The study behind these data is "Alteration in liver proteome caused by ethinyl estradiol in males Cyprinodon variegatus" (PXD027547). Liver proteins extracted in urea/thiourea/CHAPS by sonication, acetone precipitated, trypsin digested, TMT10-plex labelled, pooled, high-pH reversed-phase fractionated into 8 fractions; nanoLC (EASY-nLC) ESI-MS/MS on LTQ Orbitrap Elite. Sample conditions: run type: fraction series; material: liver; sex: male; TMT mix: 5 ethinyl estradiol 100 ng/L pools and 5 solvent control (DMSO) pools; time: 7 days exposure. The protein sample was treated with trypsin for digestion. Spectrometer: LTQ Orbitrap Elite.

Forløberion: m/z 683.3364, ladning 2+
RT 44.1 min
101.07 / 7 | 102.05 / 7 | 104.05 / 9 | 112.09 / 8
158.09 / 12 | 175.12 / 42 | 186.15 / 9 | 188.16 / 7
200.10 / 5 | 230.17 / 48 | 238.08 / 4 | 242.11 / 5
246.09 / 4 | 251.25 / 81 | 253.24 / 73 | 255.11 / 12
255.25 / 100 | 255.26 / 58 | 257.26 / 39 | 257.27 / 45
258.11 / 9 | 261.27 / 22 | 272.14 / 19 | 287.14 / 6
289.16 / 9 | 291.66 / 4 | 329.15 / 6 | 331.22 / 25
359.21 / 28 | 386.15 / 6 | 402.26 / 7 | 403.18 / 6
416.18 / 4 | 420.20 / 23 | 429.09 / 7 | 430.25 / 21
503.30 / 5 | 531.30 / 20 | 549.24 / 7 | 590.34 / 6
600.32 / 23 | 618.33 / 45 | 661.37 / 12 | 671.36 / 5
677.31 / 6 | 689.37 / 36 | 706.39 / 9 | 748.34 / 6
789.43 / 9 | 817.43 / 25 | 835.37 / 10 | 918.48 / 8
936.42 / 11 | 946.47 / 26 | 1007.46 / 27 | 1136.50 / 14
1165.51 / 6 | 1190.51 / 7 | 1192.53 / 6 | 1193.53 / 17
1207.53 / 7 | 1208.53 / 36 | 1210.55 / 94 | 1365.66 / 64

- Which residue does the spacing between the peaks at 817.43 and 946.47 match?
  The peaks are 129.04 apart, matching glutamate (E) with residue mass 129.04.

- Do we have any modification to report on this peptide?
  Yes, a TMT 6/10/11-plex tag on the N-terminus.

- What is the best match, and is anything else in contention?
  {"(tmt)-EATSAQEMNR": "99%"}

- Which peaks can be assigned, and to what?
  101.07 is immonium Q, 102.05 is immonium E, 104.05 is immonium M, 112.09 is immonium R-NH3, 158.09 is y1-NH3, 175.12 is y1, 230.17 is tag ion, 272.14 is y2-NH3, 287.14 is SAQ internal, 289.16 is y2, 329.15 is AQE internal, 331.22 is a1, 359.21 is b1, 402.26 is a2, 403.18 is y3-NH3, 416.18 is SAQE internal, 420.20 is y3, 430.25 is b2, 503.30 is a3, 531.30 is b3, 549.24 is y4, 590.34 is a4, 600.32 is b4-H2O, 618.33 is b4, 661.37 is a5, 671.36 is b5-H2O, 677.31 is y5, 689.37 is b5, 748.34 is y6, 789.43 is a6, 817.43 is b6, 835.37 is y7, 918.48 is a7, 936.42 is y8, 946.47 is b7, 1007.46 is y9, 1365.66 is parent

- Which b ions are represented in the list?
  b1, b2, b3, b4, b5, b6 and b7.

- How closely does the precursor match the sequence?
  The mass error is +1.9 ppm, as the calculated m/z is 683.3351.

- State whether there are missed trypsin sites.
  No missed cleavages.

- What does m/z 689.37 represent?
  Peak at m/z 689.37, assigned b5: the first 5 residues (EATSA), charge 1+.